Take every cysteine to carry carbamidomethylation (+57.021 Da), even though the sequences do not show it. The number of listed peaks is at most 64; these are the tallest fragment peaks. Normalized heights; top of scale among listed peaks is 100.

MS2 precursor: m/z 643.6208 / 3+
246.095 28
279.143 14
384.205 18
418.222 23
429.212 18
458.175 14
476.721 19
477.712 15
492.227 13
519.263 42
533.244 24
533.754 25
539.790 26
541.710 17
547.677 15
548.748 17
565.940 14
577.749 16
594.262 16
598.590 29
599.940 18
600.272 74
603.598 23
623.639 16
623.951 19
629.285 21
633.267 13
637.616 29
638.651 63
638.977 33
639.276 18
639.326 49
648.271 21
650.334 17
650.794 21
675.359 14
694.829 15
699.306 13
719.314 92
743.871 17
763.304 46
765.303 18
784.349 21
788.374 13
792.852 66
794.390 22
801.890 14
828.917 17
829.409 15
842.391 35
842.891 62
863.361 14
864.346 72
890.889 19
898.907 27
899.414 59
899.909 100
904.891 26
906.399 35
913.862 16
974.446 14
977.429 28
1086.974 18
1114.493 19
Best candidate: MNVFHWHLTDDN(deam)GWR, probability 0.98
Mods: deamidation on N12; Elemental formula: C87H117N25O24S; Share of listed intensity explained: 49%; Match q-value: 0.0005; Residues whose order the peaks leave open: G13-R15
Assignments: 418.222 -> y3, 533.244 -> y4, 648.271 -> y5, 763.304 -> y6, 864.346 -> y7, 977.429 -> y8, 1114.493 -> y9, 650.794 -> y10^2, 719.314 -> y11^2, 792.852 -> y12^2, 842.391 -> y13^2, 899.414 -> y14^2, 599.940 -> y14^3, 246.095 -> b2, 492.227 -> b4, 629.285 -> b5, 476.721 -> b7^2, 548.748 -> y9-H2O^2, 784.349 -> y12-NH3^2, 890.889 -> y14-NH3^2, 637.616 -> p-H2O^3, 384.205 -> internal VFH, 842.891 -> y13^2 13C, 899.909 -> y14^2 13C

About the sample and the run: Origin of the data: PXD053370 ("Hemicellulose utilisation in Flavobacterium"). The sample material stems from Flavobacterium sp. F52. The sample: strain: DSM2064 (UW101); material: whole cells; medium: minimal A medium with xyloglucan. Cleaved with trypsin. Analysis was carried out on Orbitrap Fusion.